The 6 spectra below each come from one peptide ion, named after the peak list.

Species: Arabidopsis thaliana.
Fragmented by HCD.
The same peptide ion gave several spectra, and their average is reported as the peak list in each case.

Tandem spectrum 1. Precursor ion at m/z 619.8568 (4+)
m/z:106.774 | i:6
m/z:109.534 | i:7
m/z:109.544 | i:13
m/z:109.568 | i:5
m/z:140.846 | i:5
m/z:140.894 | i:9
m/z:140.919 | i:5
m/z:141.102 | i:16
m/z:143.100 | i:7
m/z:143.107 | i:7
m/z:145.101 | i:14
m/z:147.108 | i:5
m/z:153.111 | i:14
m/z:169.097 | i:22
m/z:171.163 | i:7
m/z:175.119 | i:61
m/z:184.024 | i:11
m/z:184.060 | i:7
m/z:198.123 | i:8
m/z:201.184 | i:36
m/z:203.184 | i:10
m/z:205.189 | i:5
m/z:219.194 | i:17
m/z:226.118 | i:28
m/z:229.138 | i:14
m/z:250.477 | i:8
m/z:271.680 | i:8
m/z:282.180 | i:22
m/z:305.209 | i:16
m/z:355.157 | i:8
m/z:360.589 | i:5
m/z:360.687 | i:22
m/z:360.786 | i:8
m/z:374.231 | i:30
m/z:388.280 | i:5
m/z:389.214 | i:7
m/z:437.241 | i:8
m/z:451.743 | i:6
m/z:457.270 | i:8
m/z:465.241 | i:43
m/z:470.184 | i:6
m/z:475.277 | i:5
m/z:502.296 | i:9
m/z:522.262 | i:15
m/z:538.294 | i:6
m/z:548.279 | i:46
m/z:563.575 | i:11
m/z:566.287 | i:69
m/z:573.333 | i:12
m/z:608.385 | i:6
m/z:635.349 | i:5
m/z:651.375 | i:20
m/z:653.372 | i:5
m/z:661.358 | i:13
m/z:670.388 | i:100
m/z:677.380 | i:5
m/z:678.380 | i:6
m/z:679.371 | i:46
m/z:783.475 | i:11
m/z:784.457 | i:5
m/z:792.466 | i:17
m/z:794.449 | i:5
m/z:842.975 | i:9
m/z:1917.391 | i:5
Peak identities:
ion	m/z
y1	175.12
y3	389.21
y4	502.30
y5	573.33
y6	670.39
y7	783.48
y8++	608.39
y11++	794.45
y12++	842.98
b1	465.24
b2	566.29
b3	679.37
b4	792.47
b2-H2O	548.28
b3-H2O	661.36
a1	437.24
a2	538.29
a3	651.38
internal PA-CO	141.10
internal PA	169.10
internal PQ-CO	198.12
internal PQ	226.12
internal IPA	282.18
internal PQE	355.16
internal PQED	470.18
internal EDK[iTRAQ8plex]	677.38
cleaved tag	305.21
Putative peptide: [iTRAQ8plex]-C[Carbamidomethyl]TILPQEDK[iTRAQ8plex]IPAIVDR (prob. 99%)
Monoisotopic mass: 2475.3981 Da; Source protein: Alanine aminotransferase 1, mitochondrial (ALAAT1, F4I7I0)

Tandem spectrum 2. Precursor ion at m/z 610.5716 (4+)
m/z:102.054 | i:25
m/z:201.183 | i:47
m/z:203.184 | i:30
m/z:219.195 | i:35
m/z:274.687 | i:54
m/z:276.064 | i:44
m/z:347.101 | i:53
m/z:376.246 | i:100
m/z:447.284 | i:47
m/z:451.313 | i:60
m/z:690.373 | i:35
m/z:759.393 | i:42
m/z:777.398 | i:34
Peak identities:
ion	m/z
y1	451.31
y2++	274.69
b1	376.25
b2	447.28
b4	690.37
b5	777.40
b5-H2O	759.39
internal C[Carbamidomethyl]D	276.06
internal C[Carbamidomethyl]DA	347.10
imm E	102.05
Putative peptide: [iTRAQ8plex]-AAQDSVC[Carbamidomethyl]DAIEAIEGGPK[iTRAQ8plex] (prob. 90%)
Monoisotopic mass: 2438.2573 Da; Source protein: Coproporphyrinogen-III oxidase 1, chloroplastic (CPX1, Q9LR75)

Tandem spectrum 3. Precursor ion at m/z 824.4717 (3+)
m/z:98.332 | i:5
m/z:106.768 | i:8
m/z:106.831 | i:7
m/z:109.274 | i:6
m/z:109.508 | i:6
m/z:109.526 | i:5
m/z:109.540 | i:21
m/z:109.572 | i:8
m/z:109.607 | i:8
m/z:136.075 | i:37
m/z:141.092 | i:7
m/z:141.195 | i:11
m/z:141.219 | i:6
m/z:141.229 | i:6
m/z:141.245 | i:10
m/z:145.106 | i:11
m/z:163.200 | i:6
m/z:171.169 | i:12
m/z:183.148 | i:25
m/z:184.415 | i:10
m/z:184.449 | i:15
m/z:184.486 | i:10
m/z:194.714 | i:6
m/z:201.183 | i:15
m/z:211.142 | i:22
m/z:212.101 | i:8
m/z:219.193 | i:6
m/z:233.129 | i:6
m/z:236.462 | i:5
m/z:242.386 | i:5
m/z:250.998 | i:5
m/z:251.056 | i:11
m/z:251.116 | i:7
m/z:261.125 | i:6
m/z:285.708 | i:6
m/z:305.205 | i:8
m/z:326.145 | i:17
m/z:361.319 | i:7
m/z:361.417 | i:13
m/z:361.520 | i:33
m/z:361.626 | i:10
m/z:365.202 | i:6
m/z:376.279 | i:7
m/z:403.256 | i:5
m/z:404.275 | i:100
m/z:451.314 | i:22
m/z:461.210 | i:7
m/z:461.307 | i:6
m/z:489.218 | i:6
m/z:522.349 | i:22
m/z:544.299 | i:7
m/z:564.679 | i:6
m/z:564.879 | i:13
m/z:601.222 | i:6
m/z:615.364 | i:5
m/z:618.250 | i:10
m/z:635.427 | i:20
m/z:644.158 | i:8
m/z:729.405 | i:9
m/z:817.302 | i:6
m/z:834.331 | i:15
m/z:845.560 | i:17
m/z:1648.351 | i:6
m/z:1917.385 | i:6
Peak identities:
ion	m/z
y1	451.31
y2	522.35
y3	635.43
y5	845.56
b1	404.28
b3	615.36
b4	729.41
a1	376.28
internal PNN	326.15
imm Y	136.08
cleaved tag	305.21
Putative peptide: [iTRAQ8plex]-VPNNYETDLIYPIIAK[iTRAQ8plex] (prob. 90%)
Monoisotopic mass: 2470.3933 Da; Source protein: Alanine--tRNA ligase, chloroplastic/mitochondrial (EMB86, Q9FFC7)

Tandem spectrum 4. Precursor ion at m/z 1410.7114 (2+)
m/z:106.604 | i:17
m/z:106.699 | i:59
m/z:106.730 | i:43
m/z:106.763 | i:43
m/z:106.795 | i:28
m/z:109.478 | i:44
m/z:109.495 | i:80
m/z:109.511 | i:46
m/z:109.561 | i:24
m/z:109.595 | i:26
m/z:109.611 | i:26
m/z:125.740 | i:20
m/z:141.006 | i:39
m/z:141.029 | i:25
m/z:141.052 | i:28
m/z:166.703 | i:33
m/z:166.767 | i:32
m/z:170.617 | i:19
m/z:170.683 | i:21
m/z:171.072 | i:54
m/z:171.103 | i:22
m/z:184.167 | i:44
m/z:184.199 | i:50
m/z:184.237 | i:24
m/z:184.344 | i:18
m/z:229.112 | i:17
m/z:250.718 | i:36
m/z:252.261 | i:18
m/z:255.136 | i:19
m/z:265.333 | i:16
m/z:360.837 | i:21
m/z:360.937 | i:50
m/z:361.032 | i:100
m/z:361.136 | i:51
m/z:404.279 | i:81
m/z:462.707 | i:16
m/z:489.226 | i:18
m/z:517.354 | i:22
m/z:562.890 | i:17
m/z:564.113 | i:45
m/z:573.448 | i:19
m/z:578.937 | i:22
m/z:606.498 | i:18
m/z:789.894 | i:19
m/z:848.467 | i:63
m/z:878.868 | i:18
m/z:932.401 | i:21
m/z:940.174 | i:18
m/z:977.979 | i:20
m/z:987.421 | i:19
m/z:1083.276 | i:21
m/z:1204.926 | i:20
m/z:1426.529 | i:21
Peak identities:
ion	m/z
y4	489.23
y7	932.40
b1	404.28
b2	517.35
b5	848.47
y16-H2O++	977.98
Putative peptide: [iTRAQ8plex]-VLESDVPVLVEFWAPWC[Carbamidomethyl]GPC[Carbamidomethyl]R (prob. 90%)
Monoisotopic mass: 2819.4082 Da; Source protein: Thioredoxin M4, chloroplastic (At3g15360, Q9SEU6)

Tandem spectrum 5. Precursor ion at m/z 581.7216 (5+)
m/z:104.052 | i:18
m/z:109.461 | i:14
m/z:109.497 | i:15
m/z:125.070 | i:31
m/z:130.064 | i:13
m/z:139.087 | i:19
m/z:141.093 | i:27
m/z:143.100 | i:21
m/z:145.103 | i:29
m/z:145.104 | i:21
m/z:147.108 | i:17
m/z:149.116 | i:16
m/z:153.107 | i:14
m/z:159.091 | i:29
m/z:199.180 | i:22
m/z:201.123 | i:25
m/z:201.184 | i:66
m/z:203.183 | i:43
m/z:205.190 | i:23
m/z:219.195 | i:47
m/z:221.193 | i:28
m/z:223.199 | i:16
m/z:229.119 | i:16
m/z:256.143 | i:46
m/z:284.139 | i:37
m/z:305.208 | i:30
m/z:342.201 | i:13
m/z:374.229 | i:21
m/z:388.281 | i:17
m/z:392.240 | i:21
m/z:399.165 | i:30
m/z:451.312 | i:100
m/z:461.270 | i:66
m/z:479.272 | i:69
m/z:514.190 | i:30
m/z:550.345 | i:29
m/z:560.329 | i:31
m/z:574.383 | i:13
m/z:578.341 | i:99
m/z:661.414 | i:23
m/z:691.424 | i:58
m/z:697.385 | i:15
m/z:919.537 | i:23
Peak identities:
ion	m/z
y1	451.31
y3	697.39
b1	392.24
b2	479.27
b3	578.34
b4	691.42
b6	919.54
b2-H2O	461.27
b3-H2O	560.33
a3	550.35
internal ID-CO	201.12
internal ID	229.12
internal PW-CO	256.14
internal PW	284.14
internal LID	342.20
internal PWD	399.17
internal PWDD	514.19
internal DIK[iTRAQ8plex]	661.41
imm M	104.05
imm W	159.09
cleaved tag	305.21
Putative peptide: [iTRAQ8plex]-SSVLIDIK[iTRAQ8plex]PWDDETDMK[iTRAQ8plex] (prob. 85%)
Monoisotopic mass: 2903.5718 Da; Source protein: Elongation factor 1-delta 1 (At1g30230, P48006)

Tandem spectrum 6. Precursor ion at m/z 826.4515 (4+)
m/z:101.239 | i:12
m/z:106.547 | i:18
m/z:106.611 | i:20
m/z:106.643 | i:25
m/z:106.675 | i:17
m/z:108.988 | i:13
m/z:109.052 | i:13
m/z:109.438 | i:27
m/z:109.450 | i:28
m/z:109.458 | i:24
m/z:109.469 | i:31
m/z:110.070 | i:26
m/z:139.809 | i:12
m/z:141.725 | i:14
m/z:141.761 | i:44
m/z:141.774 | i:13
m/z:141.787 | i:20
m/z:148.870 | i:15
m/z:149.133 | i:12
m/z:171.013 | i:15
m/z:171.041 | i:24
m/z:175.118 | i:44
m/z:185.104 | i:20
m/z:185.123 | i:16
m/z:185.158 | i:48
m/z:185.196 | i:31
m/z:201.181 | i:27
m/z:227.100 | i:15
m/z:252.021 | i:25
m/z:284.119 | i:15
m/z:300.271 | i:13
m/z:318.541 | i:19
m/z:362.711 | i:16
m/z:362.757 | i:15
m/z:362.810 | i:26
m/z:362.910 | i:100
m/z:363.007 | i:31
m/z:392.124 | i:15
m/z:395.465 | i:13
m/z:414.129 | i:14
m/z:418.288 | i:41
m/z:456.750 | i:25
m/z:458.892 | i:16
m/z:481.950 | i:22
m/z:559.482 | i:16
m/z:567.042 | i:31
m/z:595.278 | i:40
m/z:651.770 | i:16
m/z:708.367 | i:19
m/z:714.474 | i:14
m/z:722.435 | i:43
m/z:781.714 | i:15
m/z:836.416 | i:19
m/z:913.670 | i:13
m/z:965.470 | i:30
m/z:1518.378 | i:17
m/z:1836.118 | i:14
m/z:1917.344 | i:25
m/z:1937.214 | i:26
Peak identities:
ion	m/z
y1	175.12
y5	595.28
y6	708.37
y7	836.42
y8	965.47
b1	418.29
b5++	456.75
b7++	722.44
b7+++	481.95
internal PEG	284.12
imm H	110.07
Putative peptide: [iTRAQ8plex]-LHLDEVK[iTRAQ8plex]PEGVVNEAVEQIAYADR (prob. 90%)
Monoisotopic mass: 3301.7768 Da